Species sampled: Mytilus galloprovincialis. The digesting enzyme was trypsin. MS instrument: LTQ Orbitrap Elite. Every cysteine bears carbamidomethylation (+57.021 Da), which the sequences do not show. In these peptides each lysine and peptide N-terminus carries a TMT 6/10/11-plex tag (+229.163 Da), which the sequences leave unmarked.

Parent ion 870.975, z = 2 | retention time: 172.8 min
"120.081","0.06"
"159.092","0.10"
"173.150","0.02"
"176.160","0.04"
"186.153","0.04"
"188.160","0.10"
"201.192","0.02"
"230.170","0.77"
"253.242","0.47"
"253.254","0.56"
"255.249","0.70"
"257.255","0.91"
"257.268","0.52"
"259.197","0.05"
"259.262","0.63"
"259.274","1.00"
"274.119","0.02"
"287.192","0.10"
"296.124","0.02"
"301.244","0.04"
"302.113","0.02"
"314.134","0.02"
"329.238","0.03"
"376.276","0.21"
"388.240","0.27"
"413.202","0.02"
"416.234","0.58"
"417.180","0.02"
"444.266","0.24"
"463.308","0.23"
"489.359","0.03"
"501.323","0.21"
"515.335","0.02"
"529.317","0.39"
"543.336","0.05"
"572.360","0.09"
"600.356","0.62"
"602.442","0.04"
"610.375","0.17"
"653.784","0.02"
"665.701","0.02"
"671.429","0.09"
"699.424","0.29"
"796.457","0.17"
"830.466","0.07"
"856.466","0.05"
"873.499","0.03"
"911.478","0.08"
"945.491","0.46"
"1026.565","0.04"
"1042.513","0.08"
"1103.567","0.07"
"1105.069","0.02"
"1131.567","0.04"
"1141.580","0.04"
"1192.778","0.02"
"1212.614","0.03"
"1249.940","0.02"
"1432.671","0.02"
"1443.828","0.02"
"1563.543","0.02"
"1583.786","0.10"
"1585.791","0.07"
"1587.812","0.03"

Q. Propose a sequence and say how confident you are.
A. GEIAVMDWFSK (prob. 99%)

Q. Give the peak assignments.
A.
- 120.081: imm. F
- 159.092: imm. W
- 230.170: intact tag
- 259.197: a1
- 287.192: b1
- 376.276: y1
- 388.240: a2
- 416.234: b2
- 417.180: internal AVMD
- 463.308: y2
- 501.323: a3
- 529.317: b3
- 572.360: a4
- 600.356: b4
- 610.375: y3
- 671.429: a5
- 699.424: b5
- 796.457: y4
- 830.466: b6
- 911.478: y5
- 945.491: b7
- 1042.513: y6
- 1131.567: b8
- 1141.580: y7